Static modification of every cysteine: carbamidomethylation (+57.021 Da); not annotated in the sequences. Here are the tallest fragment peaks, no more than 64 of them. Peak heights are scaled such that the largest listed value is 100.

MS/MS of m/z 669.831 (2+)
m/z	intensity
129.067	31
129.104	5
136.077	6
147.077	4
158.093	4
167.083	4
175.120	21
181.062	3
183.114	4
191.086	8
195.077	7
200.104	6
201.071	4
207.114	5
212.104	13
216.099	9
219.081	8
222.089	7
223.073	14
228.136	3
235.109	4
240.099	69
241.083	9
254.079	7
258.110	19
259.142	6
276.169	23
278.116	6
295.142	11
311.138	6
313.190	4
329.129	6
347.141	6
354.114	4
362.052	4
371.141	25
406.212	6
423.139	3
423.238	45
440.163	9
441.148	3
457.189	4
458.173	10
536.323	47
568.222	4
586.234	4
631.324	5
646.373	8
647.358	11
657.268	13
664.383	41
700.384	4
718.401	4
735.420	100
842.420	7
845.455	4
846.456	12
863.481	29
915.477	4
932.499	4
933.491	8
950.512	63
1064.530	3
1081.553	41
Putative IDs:
1. EQMSQAQLFTR 99%
Modifications: none
Theoretical neutral mass: 1337.6398 Da
Organism: Homo sapiens
Precursor neutral mass: 1337.647 Da
Stretches of unproven order: E1-Q2
Explained peaks:
158.093	y1-NH3
175.120	y1
191.086	MS-CO internal
200.104	QA internal
201.071	MS-H2O internal
216.099	SQ internal
219.081	MS internal
240.099	b2-H2O
241.083	b2-NH3
258.110	b2
259.142	y2-NH3
276.169	y2
313.190	AQL internal
329.129	QMS-H2O internal
347.141	QMS internal
371.141	b3-H2O
406.212	y3-NH3
423.238	y3
458.173	b4-H2O
536.323	y4
586.234	b5-H2O
646.373	y5-H2O
647.358	y5-NH3
657.268	b6-H2O
664.383	y5
735.420	y6
846.456	y7-NH3
863.481	y7
932.499	y8-H2O
933.491	y8-NH3
950.512	y8
1064.530	y9-NH3
1081.553	y9

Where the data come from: Biological source: Homo sapiens. Fragmented by HCD.